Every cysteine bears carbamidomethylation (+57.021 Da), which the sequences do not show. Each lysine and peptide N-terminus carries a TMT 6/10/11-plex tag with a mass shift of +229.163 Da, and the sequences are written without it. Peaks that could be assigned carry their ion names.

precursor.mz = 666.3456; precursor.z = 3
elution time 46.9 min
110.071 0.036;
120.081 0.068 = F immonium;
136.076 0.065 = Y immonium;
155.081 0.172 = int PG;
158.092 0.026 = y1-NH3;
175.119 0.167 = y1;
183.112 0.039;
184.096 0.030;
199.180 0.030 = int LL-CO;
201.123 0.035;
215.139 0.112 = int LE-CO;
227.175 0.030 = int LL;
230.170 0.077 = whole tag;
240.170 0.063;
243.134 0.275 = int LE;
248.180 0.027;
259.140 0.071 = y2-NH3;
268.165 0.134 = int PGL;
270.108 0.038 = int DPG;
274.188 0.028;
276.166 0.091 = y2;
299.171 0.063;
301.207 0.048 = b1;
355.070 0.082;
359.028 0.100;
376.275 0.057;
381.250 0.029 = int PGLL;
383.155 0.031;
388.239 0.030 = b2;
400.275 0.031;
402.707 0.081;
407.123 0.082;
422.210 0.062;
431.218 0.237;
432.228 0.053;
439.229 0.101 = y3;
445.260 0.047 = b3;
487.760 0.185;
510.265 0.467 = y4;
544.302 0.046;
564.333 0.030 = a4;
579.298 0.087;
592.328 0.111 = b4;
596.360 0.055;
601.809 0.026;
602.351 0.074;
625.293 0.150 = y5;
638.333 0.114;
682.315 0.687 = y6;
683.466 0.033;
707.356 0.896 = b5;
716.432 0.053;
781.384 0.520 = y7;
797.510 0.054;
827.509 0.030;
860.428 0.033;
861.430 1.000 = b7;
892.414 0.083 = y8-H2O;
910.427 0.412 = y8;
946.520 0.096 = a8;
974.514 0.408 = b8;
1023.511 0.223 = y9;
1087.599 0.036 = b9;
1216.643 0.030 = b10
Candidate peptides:
1. ASGFDPGLLEVGDAYTR | tentative, 50%
2. ASGFDPGLIEVGDAYTR | tentative, 50%
Observed mass: 1996.015 Da

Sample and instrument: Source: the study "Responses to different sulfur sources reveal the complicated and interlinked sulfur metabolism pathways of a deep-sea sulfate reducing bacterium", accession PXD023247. organism=Oceanidesulfovibrio marinus. The sample: run type: fraction series; strain: CS1; material: cells. Proteins were digested with trypsin. Acquired on Q Exactive Plus with HCD.